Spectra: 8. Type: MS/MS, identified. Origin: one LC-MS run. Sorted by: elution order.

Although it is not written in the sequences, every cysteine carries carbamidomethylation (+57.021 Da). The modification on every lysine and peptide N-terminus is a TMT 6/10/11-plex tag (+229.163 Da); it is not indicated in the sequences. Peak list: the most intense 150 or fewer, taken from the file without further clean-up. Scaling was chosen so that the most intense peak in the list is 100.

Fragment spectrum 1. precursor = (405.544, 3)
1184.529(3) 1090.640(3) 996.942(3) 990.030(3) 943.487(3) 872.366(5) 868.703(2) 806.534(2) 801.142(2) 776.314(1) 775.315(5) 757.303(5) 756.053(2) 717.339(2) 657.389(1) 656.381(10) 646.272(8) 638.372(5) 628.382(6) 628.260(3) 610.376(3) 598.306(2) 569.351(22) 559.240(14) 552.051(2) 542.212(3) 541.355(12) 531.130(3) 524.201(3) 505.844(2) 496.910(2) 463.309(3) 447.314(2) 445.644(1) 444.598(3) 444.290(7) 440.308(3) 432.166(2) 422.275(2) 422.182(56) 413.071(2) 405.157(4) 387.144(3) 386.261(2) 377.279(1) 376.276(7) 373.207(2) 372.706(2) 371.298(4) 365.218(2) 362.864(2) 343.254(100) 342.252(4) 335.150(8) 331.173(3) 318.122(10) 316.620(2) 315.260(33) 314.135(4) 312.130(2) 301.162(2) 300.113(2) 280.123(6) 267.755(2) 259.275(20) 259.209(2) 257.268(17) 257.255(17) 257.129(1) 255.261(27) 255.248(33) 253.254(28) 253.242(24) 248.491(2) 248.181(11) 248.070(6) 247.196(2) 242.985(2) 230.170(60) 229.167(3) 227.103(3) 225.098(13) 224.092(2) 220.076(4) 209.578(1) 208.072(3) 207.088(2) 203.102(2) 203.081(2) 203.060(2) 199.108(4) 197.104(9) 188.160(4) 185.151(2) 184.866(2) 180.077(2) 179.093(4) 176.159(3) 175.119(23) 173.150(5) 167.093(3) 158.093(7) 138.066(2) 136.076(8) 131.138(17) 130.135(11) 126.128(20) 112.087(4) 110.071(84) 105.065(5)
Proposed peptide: LPESHSCR (almost certain, 99%)
Theoretical neutral mass: 1213.6076 Da; Backbone bonds with an ion: 7 of 7; Residues whose order the peaks leave open: none
Fragment annotation: y1+ (175.119); y2+ (335.150); y3+ (422.182); y4+ (559.240); y4++ (280.123); y5+ (646.272); y6+ (775.315); y7+ (872.366); b1+ (343.254); b2+ (440.308); b3+ (569.351); b4+ (656.381); y1-NH3+ (158.093); y2-NH3+ (318.122); y3-NH3++ (203.081); y4-NH3+ (542.212); y5-H2O+ (628.260); y6-H2O+ (757.303); b4-H2O+ (638.372); a1+ (315.260); a3+ (541.355); a4+ (628.382); int SH-CO (197.104); int PE-CO (199.108); int SH-H2O (207.088); int SC-CO (220.076); int SH (225.098); int PE (227.103); int SC (248.070); int SHS (312.130); int PES (314.135); imm. H (110.071); imm. R-NH3 (112.087); whole tag (230.170); reporter ion (126.128); reporter ion (130.135); reporter ion (131.138); b4+ 13C (657.389); y6+ 13C (776.314)

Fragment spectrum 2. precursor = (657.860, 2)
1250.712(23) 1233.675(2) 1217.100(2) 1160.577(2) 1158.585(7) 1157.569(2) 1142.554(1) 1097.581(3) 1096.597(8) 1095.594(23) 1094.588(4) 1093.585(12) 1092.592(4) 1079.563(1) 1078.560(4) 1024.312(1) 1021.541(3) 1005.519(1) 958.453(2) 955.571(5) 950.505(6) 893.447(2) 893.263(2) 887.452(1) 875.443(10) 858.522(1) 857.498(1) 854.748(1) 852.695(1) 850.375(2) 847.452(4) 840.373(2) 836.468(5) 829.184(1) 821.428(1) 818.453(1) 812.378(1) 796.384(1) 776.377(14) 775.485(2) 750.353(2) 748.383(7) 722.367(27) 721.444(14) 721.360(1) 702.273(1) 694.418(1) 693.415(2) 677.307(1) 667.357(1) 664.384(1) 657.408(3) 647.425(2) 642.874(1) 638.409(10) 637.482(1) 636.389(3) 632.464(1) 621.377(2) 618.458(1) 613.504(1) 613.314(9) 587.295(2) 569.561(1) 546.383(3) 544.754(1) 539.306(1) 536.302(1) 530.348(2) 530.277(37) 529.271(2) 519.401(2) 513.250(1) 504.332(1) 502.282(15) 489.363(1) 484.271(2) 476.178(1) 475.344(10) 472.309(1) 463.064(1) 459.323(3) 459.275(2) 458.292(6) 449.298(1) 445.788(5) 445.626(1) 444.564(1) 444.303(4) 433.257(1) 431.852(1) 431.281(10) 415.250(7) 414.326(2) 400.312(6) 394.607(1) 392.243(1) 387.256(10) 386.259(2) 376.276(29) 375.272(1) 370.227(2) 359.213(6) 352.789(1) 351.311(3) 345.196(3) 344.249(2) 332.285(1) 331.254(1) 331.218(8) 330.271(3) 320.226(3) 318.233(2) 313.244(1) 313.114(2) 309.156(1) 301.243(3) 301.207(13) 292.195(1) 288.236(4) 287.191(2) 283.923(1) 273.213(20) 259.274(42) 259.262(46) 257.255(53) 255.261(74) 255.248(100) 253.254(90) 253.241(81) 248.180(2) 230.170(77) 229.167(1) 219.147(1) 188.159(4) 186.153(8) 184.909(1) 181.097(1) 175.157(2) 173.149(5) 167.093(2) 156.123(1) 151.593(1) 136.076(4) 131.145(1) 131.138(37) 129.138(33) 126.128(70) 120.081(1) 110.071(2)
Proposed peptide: ANDM[Oxidation]YVK (highly likely, 90%)
Theoretical neutral mass: 1313.7055 Da; Backbone bonds with an ion: 6 of 6; Residues whose order the peaks leave open: none
Fragment annotation: y1+ (376.276); y2+ (475.344); y3+ (638.409); b1+ (301.207); b2+ (415.250); b3+ (530.277); b4+ (677.307); b5+ (840.373); y3-NH3+ (621.377); y4-CH4SO+ (721.444); y5-CH4SO+ (836.468); b3-NH3+ (513.250); b4-CH4SO+ (613.314); b5-CH4SO+ (776.377); b6-CH4SO+ (875.443); a1+ (273.213); a2+ (387.256); a3+ (502.282); a5+ (812.378); imm. Y (136.076); whole tag (230.170); reporter ion (126.128); reporter ion (129.138); reporter ion (131.138); reporter ion (131.145)

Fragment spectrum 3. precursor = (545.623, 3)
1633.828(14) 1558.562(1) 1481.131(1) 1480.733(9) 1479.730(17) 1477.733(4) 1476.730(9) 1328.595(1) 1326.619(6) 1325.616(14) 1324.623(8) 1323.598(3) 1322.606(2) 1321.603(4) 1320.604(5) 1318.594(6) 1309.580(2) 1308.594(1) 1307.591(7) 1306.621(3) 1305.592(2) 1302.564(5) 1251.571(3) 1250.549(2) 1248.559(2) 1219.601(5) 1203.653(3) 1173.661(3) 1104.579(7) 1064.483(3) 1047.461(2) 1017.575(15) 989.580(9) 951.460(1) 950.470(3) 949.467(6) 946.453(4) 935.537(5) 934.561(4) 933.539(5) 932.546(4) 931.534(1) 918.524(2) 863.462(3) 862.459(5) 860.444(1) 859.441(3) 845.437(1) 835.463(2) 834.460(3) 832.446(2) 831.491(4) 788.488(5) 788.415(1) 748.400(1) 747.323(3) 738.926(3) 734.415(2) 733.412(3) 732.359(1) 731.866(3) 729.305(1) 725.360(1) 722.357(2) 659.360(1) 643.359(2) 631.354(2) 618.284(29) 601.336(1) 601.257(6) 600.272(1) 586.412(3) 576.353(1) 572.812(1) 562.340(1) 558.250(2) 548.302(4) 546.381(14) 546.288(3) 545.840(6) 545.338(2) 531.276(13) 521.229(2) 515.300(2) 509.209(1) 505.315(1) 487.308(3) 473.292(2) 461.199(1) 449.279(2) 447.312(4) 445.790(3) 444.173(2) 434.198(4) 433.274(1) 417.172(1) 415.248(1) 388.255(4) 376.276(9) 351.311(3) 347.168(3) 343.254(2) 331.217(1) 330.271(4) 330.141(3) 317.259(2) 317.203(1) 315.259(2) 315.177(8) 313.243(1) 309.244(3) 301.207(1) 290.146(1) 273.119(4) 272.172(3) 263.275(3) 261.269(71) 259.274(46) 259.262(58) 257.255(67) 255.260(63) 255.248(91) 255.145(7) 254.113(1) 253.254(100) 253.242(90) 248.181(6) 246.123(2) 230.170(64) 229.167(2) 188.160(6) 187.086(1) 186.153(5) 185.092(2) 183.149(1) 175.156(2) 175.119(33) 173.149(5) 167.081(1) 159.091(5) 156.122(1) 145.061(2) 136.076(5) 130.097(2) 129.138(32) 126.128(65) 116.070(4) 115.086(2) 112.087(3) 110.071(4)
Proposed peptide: WDKEPSSGDR (highly likely, 90%)
Theoretical neutral mass: 1633.8466 Da; Backbone bonds with an ion: 9 of 9; Residues whose order the peaks leave open: none
Fragment annotation: y1+ (175.119); y2+ (290.146); y3+ (347.168); y4+ (434.198); y5+ (521.229); y6+ (618.284); y7+ (747.323); y8+ (1104.579); y9+ (1219.601); b2+ (531.276); b4+ (1017.575); b6++ (601.336); y2-NH3+ (273.119); y3-NH3+ (330.141); y4-NH3+ (417.172); y6-H2O+ (600.272); y6-NH3+ (601.257); y7-H2O+ (729.305); b9-NH3++ (722.357); a1+ (388.255); a4+ (989.580); imm. R-NH3 (112.087); imm. W (159.091); whole tag (230.170); reporter ion (126.128); reporter ion (129.138)

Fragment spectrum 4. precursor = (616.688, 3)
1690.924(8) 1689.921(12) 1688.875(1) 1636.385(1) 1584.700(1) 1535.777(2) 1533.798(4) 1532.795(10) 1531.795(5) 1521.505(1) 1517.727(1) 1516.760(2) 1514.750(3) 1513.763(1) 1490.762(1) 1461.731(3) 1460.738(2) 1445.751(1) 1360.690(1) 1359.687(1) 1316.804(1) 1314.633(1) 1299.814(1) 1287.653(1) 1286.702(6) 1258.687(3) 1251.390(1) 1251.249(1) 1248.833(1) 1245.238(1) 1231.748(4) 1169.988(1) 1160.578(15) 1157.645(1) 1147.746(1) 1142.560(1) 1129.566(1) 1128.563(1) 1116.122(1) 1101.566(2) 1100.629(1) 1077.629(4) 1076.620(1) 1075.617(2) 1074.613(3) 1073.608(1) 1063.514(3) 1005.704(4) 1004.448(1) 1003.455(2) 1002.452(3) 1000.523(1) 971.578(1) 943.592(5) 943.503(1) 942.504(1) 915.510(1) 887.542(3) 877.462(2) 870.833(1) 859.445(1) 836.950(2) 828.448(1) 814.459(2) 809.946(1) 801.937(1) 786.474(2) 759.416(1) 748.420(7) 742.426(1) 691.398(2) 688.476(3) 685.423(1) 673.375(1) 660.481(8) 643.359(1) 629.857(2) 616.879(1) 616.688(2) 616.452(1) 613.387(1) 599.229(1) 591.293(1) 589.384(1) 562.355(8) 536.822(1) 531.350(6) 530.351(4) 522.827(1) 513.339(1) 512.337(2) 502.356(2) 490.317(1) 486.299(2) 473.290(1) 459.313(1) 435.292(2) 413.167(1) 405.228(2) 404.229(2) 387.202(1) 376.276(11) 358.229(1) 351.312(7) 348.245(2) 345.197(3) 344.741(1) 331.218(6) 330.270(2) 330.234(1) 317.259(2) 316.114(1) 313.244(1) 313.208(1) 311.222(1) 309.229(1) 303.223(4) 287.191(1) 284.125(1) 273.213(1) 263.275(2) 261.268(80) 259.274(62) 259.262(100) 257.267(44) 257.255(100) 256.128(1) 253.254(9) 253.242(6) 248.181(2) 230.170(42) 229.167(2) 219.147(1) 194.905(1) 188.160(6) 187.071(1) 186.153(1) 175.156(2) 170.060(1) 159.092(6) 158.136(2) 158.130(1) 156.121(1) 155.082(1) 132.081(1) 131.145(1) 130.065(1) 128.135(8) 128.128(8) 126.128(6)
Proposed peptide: TKPGEEGEWK (highly likely, 90%)
Theoretical neutral mass: 1847.0397 Da; Backbone bonds with an ion: 7 of 9; Residues whose order the peaks leave open: P3-E5
Fragment annotation: y1+ (376.276); y2+ (562.355); y3+ (691.398); y4+ (748.420); y5+ (877.462); y8+ (1160.578); y9++ (759.416); b1+ (331.218); b2+ (688.476); b2++ (344.741); b5++ (486.299); b6+ (1100.629); b8+ (1286.702); y5-H2O+ (859.445); y8-H2O+ (1142.560); a1+ (303.223); a2+ (660.481); precursor+++ (616.688); imm. W (159.092); whole tag (230.170); reporter ion (126.128); reporter ion (128.128); reporter ion (128.135); reporter ion (131.145)

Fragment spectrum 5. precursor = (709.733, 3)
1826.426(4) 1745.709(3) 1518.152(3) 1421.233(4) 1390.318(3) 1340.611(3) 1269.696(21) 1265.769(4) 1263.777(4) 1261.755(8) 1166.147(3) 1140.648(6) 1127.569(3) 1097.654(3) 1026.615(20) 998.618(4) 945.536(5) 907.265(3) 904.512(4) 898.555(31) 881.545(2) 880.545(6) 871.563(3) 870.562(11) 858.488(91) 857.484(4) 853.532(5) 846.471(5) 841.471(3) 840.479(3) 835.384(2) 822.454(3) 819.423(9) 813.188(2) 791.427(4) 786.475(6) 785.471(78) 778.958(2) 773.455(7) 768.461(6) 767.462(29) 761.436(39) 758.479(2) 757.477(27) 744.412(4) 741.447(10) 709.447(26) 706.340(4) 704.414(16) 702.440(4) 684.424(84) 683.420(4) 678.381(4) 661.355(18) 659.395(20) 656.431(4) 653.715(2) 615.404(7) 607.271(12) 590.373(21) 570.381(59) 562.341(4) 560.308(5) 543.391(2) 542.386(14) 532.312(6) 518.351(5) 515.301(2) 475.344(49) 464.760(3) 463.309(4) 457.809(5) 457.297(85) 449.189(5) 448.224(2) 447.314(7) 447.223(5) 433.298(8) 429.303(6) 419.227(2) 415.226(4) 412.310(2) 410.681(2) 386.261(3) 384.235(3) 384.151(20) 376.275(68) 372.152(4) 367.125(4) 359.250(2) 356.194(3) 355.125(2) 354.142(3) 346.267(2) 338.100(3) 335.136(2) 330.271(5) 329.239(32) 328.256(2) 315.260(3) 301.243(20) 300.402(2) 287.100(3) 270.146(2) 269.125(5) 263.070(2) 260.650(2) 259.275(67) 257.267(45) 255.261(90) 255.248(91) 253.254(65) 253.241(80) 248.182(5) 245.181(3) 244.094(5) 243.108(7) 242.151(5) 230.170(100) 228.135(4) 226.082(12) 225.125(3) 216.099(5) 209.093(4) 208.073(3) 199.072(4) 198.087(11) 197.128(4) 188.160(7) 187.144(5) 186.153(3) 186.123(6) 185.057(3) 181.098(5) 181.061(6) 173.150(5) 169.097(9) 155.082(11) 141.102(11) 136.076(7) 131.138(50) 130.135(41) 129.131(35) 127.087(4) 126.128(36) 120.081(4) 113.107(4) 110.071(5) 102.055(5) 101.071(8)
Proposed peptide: VQLNTLQNEPGNDVK (almost certain, 99%)
Theoretical neutral mass: 2126.1737 Da; Backbone bonds with an ion: 14 of 14; Residues whose order the peaks leave open: none
Fragment annotation: y1+ (376.275); y2+ (475.344); y3+ (590.373); y4+ (704.414); y5+ (761.436); y6+ (858.488); b1+ (329.239); b2+ (457.297); b3+ (570.381); b4+ (684.424); b5+ (785.471); b6+ (898.555); b7+ (1026.615); b8+ (1140.648); b9+ (1269.696); y1-NH3+ (359.250); y5-NH3+ (744.412); y6-H2O+ (840.479); b5-H2O+ (767.462); b6-H2O+ (880.545); a1+ (301.243); a2+ (429.303); a3+ (542.386); a4+ (656.431); a5+ (757.477); a6+ (870.562); a7+ (998.618); int PG-CO (127.087); int PG (155.082); int NT-H2O (198.087); int NT (216.099); int NE-H2O (226.082); int LN (228.135); int QL (242.151); int QN (243.108); int NE (244.094); int PGN (269.125); int GND (287.100); int QNE-H2O (354.142); int QLN (356.194); int QNE (372.152); int PGND (384.151); imm. Q (101.071); imm. E (102.055); whole tag (230.170); reporter ion (126.128); reporter ion (129.131); reporter ion (130.135); reporter ion (131.138); a3+ 13C (543.391); a5+ 13C (758.479); b5-H2O+ 13C (768.461); b5+ 13C (786.475); a6+ 13C (871.563); b6-H2O+ 13C (881.545)

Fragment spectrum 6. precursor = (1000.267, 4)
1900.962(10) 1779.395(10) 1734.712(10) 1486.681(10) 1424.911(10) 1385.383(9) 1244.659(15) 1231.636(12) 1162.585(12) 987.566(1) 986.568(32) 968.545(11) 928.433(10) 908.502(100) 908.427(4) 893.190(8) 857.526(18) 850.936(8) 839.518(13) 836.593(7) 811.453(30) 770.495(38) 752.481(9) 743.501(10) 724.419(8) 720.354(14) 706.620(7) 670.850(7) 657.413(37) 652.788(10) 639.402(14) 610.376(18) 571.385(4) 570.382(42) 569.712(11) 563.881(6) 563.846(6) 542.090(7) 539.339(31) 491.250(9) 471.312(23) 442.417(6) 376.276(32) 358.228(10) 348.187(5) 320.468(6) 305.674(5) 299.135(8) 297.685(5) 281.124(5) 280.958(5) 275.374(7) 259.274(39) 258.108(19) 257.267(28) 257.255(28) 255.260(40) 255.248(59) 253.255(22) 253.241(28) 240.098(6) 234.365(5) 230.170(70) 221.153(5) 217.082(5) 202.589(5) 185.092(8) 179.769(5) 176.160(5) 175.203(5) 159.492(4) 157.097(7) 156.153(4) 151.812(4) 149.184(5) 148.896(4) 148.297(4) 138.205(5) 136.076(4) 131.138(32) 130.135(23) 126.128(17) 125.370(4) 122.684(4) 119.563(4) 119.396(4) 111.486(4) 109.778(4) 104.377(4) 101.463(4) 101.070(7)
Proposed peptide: QLVSLSEQELVSCDKVDQGCEGGLPSNAYK (highly likely, 90%)
Theoretical neutral mass: 3997.0381 Da; Backbone bonds with an ion: 13 of 29; Residues whose order the peaks leave open: Q8-L24
Fragment annotation: y1+ (376.276); y2+ (539.339); y3+ (610.376); y4+ (724.419); y5+ (811.453); y6+ (908.502); b1+ (358.228); b2+ (471.312); b3+ (570.382); b4+ (657.413); b5+ (770.495); b6+ (857.526); b7+ (986.568); b4-H2O+ (639.402); b5-H2O+ (752.481); b6-H2O+ (839.518); int PSN-H2O (281.124); int PSN (299.135); int SCDK (720.354); imm. Q (101.070); imm. Y (136.076); whole tag (230.170); reporter ion (126.128); reporter ion (130.135); reporter ion (131.138); b3+ 13C (571.385); b7+ 13C (987.566)

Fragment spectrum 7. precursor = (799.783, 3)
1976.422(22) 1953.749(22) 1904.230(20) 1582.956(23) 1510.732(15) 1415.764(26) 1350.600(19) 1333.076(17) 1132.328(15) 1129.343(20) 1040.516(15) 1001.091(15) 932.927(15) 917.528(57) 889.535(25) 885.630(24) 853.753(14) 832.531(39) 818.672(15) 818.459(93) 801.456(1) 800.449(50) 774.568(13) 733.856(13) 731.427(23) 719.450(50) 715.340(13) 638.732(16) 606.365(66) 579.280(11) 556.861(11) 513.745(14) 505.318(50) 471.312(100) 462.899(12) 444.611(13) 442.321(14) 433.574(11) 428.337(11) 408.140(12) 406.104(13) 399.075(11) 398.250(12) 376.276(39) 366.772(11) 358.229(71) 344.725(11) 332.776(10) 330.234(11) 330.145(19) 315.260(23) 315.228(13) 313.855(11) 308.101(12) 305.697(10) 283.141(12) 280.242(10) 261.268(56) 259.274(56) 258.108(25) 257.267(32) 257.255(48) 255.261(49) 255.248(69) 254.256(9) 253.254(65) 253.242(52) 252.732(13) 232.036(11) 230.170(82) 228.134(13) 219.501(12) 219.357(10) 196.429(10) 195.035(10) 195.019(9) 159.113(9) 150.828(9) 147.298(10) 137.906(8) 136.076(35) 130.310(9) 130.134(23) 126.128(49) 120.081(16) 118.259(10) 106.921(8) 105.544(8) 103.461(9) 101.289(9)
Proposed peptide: QIPYSVQEYDLLLTEK (almost certain, 99%)
Theoretical neutral mass: 2396.3245 Da; Backbone bonds with an ion: 10 of 15; Residues whose order the peaks leave open: P3-Y4, Q7-L11
Fragment annotation: y1+ (376.276); y2+ (505.318); y3+ (606.365); y4+ (719.450); y5+ (832.531); b1+ (358.229); b2+ (471.312); b4+ (731.427); b5+ (818.459); b6+ (917.528); a1+ (330.234); a6+ (889.535); int EYD (408.140); imm. Y (136.076); whole tag (230.170); reporter ion (126.128); reporter ion (130.134)

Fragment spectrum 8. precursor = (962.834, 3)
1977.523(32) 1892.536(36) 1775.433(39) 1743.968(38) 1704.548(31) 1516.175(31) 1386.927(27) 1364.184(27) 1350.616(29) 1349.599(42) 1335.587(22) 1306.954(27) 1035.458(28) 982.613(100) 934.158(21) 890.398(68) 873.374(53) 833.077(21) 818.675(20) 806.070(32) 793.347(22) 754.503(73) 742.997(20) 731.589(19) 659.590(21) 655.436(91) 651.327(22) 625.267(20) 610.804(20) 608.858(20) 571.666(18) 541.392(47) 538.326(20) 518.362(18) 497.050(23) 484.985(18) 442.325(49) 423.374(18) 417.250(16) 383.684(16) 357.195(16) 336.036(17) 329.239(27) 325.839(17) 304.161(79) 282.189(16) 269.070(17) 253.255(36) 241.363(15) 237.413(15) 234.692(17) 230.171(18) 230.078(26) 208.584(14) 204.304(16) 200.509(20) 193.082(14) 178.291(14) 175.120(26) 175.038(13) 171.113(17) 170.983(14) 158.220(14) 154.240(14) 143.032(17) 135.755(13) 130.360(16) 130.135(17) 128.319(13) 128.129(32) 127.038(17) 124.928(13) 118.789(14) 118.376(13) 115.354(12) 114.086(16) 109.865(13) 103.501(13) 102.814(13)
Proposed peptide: VIVNVIDVNDNLPTFNPPNYDER (almost certain, 99%)
Theoretical neutral mass: 2885.4762 Da; Backbone bonds with an ion: 11 of 22; Residues whose order the peaks leave open: I6-D7, V8-L12, P13-N16, P18-D21
Fragment annotation: y1+ (175.120); y2+ (304.161); y6+ (793.347); y7+ (890.398); y11+ (1349.599); b1+ (329.239); b2+ (442.325); b3+ (541.392); b4+ (655.436); b5+ (754.503); b7+ (982.613); y7-NH3+ (873.374); whole tag (230.171); reporter ion (128.129); reporter ion (130.135)

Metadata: organism=Mytilus galloprovincialis. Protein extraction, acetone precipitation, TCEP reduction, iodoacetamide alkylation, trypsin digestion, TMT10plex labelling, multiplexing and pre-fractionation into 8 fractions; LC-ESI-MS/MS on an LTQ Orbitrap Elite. Digestion of the proteins employed trypsin. The data come from LTQ Orbitrap Elite.